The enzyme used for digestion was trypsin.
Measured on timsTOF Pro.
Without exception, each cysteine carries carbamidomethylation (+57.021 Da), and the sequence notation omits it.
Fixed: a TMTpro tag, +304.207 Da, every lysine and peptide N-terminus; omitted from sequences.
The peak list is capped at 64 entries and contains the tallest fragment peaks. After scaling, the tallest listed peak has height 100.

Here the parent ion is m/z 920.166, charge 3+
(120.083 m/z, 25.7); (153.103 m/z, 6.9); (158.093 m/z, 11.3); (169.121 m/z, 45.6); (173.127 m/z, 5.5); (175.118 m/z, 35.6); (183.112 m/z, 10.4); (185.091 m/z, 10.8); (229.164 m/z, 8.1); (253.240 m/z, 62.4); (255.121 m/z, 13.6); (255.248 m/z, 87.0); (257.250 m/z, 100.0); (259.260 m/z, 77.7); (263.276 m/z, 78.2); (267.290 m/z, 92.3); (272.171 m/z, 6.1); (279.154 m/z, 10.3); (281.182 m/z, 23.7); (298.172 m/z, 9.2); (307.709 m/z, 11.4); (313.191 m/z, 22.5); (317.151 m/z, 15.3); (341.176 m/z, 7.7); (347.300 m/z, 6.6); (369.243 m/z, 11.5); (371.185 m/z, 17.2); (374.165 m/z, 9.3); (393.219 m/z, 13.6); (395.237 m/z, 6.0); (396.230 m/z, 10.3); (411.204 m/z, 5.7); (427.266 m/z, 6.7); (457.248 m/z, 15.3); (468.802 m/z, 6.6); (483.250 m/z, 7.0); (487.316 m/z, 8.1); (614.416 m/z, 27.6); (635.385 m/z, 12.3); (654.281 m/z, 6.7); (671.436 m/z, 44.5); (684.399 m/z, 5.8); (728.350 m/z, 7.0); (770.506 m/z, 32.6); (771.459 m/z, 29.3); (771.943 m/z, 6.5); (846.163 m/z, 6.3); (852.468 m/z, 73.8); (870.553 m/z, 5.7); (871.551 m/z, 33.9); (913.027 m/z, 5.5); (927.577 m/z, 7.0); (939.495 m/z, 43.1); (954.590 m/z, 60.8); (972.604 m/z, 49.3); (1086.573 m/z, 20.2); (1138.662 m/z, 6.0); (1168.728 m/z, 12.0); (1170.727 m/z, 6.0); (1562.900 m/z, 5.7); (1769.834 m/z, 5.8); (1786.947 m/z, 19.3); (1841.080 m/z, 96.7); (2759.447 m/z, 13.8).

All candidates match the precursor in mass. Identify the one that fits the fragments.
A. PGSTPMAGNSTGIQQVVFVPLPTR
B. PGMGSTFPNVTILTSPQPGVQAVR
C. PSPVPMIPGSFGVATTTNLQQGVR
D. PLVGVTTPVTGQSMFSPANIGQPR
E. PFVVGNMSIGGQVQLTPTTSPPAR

Which one? D, PLVGVTTPVTGQSMFSPANIGQPR. Matched ions (b and y): 1 for A, 1 for B, 1 for C, 12 for D and 1 for E.

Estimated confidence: 0.99
Fragment matches: imm F 120.083, y1-NH3 158.093, y1 175.118, y2 272.171, int TPV 298.172, int TGQS 374.165, y4 457.248, int PVTGQ 483.250, b3 614.416, b4 671.436, b5 770.506, y8 852.468, b6 871.551, y9 939.495, b7-H2O 954.590, b7 972.604, y10 1086.573, b9 1168.728, y17-NH3 1769.834